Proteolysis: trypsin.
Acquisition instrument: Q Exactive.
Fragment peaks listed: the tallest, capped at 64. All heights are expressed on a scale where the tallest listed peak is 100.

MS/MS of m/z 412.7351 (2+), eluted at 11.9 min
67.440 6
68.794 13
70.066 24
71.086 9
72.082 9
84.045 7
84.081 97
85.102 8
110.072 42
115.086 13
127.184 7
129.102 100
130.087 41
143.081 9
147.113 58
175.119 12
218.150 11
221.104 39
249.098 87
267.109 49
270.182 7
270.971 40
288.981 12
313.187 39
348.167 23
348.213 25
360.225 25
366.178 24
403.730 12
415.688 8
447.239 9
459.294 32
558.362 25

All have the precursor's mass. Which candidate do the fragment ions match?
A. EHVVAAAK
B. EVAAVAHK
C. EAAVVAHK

A. b and y ions matched to peaks: 8 for A, 2 for B and 2 for C.

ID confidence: 99%
Ion assignments: y1-H2O = 129.102 | immonium K-NH3 = 84.081 | b2-H2O = 249.098 | y1 = 147.113 | b2 = 267.109 | immonium H = 110.072 | y1-NH3 = 130.087 | int. VAAA = 313.187 | y5 = 459.294 | y7++ = 348.213 | y4 = 360.225 | y6 = 558.362 | b3 = 366.178 | b3-H2O = 348.167 | int. AA-CO = 115.086 | precursor-H2O++ = 403.730 | y2 = 218.150 | b4-H2O = 447.239 | immonium V = 72.082 | int. AA = 143.081 | int. VVA = 270.182 | immonium E-H2O = 84.045